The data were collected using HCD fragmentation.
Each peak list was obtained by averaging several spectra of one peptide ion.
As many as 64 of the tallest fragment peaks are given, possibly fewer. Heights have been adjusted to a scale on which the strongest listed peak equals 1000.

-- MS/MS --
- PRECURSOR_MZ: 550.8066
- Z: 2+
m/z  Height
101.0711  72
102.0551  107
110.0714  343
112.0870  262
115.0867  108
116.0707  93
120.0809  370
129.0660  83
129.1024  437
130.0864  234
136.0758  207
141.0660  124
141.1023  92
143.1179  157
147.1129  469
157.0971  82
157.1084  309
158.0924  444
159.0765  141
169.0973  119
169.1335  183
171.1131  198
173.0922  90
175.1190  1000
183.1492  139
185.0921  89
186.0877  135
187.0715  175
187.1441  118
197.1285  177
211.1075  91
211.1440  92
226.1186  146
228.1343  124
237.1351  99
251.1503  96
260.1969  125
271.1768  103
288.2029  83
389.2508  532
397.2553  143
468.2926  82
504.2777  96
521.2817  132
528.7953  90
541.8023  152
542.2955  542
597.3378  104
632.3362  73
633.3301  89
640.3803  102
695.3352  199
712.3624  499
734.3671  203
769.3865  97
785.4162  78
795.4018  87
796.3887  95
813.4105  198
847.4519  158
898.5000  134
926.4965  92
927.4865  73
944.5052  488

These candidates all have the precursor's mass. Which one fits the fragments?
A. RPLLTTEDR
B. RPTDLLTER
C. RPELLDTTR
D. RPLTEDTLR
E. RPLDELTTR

Choice D, RPLTEDTLR.

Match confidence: 99%
Fragment assignments: y1+ 175.1190 | y2+ 288.2029 | y3+ 389.2508 | y4+ 504.2777 | y6+ 734.3671 | y7+ 847.4519 | y8+ 944.5052 | b4+ 468.2926 | b5+ 597.3378 | b6+ 712.3624 | b7+ 813.4105 | b8+ 926.4965 | y1-H2O+ 157.1084 | y1-NH3+ 158.0924 | y2-NH3+ 271.1768 | y8-NH3+ 927.4865 | b2-NH3+ 237.1351 | b6-NH3+ 695.3352 | b7-H2O+ 795.4018 | b7-NH3+ 796.3887 | a7+ 785.4162 | a8+ 898.5000 | precursor-H2O++ 541.8023 | precursor-NH3++ 542.2955 | PL-CO internal 183.1492 | PL internal 211.1440 | Imm-E 102.0551 | Imm-R-NH3 112.0870